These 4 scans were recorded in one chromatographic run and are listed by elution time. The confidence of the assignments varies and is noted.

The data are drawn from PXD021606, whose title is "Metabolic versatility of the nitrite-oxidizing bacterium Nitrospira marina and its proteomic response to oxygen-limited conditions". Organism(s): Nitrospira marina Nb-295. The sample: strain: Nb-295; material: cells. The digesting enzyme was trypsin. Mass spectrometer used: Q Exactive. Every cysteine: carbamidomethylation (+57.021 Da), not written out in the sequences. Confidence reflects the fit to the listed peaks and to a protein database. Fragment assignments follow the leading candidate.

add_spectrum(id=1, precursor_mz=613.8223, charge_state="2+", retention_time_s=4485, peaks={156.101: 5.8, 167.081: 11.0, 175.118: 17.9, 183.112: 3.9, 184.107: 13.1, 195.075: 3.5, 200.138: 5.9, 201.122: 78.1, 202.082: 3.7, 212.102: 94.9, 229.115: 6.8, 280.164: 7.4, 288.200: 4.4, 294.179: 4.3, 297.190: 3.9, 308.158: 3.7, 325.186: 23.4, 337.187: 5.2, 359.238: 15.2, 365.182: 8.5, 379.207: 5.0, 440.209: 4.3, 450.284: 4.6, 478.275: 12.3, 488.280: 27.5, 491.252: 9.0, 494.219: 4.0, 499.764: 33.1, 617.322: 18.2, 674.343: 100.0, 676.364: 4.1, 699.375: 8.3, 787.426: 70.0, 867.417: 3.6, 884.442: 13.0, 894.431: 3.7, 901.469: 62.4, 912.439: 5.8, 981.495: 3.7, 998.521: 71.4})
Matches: not identified
Neutral mass: 1225.630 Da

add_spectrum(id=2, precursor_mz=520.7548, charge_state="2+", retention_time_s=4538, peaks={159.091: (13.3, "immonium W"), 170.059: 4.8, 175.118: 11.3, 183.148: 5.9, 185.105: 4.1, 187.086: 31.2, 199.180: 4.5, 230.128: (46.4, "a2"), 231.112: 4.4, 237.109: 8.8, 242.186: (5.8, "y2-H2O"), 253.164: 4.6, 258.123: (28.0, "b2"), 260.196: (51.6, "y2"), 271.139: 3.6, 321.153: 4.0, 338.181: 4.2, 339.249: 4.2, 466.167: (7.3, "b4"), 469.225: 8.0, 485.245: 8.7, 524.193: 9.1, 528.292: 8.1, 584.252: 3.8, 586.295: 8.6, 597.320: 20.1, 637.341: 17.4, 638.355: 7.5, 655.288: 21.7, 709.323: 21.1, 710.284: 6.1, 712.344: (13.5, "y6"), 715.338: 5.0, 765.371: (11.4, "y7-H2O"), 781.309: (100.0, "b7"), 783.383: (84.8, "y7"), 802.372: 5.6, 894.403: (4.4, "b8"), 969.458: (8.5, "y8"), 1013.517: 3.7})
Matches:
1. AWADSLDLK with a sodium ion in place of a proton (+21.982 Da) (unlocalised): 0.90
Neutral mass: 1039.495 Da

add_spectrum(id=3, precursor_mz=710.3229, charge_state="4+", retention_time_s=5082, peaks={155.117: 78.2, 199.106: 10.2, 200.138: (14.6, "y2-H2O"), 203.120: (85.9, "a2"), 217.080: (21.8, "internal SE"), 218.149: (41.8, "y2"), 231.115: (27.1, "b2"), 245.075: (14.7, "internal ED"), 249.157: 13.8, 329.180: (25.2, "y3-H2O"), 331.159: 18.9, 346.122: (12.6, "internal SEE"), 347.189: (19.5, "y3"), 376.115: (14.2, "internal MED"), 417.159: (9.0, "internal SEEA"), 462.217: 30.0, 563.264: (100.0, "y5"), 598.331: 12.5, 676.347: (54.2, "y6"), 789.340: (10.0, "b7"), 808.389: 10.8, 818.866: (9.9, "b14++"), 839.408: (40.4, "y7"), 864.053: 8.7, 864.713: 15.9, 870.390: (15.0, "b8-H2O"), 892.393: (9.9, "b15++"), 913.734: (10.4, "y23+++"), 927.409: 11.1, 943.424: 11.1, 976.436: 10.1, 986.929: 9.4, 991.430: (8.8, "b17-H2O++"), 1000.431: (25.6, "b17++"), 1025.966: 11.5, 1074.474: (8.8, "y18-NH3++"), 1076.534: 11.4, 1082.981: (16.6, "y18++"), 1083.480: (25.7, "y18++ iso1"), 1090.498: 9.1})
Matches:
1. VMEDAKN(deam)VENDRYAFSEYISEEAK: 0.45
2. VMEDAKNVEN(deam)DRYAFSEYISEEAK: 0.40
3. something unlisted: 0.15
These differ only in where the modification sits.
Neutral mass: 2837.262 Da

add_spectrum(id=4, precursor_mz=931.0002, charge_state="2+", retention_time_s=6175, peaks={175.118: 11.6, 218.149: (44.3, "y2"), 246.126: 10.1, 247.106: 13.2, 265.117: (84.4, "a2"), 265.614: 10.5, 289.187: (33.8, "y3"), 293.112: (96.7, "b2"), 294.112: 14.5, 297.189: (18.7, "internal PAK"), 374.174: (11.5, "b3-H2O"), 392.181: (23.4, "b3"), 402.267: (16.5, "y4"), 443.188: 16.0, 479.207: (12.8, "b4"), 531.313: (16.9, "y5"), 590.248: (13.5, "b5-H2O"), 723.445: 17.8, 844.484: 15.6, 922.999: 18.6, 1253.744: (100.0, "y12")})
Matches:
1. EYVSEPAKQ(deam)LLAELAAK: 0.85
2. something unlisted: 0.15
Neutral mass: 1859.986 Da